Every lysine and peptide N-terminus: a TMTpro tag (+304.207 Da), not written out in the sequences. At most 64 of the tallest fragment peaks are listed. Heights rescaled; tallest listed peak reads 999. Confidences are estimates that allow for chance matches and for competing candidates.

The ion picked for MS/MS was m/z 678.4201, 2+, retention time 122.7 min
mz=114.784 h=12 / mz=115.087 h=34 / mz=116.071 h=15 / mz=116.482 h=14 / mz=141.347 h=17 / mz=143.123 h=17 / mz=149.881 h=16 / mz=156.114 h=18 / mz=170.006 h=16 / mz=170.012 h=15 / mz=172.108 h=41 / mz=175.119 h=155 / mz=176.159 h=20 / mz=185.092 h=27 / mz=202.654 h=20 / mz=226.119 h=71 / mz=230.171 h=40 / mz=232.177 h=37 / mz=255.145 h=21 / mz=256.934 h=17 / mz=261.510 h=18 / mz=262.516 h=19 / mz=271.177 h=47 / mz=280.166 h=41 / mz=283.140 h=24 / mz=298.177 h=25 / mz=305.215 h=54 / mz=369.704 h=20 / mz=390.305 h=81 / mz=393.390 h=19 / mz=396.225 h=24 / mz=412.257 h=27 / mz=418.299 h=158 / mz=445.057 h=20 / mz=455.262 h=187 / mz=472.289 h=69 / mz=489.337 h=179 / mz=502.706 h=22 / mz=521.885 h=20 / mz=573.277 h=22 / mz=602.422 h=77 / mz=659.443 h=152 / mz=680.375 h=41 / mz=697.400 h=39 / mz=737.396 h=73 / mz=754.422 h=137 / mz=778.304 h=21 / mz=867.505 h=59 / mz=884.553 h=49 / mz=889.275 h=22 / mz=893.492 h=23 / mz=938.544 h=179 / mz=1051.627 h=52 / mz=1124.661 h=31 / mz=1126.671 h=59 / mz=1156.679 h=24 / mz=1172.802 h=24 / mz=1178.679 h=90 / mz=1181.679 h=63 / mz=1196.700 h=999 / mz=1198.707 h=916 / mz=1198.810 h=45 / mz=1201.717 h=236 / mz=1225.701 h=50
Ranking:
  LALGPQPSLR (0.99)
PTMs: only the fixed ones
Intensity explained: 36%
Cleavages seen: 6 of 9
Order not fixed by the main ion series: P5-Q6, P7-L9
Labelled peaks: 455.262 (y4-NH3) | 938.544 (y9) | 489.337 (b2) | 418.299 (b1) | 175.119 (y1) | 659.443 (b4) | 754.422 (y7) | 390.305 (a1) | 602.422 (b3) | 737.396 (y7-NH3) | 472.289 (y4) | 867.505 (y8) | 305.215 (tag ion) | 884.553 (b6) | 271.177 (y2-NH3) | 680.375 (y6-NH3) | 280.166 (PSL-H2O internal) | 697.400 (y6) | 298.177 (PSL internal) | 396.225 (LGPQ internal) | 283.140 (GPQ internal)

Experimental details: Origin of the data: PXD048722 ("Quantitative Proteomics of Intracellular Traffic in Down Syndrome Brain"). Organism(s): Mus musculus. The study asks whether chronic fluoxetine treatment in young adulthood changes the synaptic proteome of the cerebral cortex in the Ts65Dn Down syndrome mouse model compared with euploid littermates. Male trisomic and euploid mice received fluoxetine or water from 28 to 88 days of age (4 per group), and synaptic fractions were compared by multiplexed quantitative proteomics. Recorded for this sample: strain: Ts65Dn x B6C3F1 offspring; material: cerebral cortex synaptic fraction; extract: Triton-insoluble synaptic fraction. Digest: trypsin. Instrument used: Orbitrap Fusion.